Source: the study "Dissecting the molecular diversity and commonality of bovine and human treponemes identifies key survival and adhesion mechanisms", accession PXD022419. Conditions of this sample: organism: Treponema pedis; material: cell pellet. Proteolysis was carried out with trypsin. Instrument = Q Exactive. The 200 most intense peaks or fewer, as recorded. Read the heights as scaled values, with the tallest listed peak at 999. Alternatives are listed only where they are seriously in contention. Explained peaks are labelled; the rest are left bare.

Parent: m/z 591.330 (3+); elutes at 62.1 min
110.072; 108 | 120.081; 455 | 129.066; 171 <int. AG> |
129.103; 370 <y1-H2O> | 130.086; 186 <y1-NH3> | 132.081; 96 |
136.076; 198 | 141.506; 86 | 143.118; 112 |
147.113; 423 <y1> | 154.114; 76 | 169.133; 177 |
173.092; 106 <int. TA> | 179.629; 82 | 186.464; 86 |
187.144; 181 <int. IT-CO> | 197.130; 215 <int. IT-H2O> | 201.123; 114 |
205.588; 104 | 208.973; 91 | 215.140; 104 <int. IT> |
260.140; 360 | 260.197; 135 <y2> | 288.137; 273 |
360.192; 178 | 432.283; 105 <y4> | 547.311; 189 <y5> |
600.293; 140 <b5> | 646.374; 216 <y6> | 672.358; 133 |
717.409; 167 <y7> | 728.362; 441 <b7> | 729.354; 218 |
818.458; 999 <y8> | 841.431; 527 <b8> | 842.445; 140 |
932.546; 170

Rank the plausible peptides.
1. NKEDLAGLITAVDTAIK (confidence 0.99)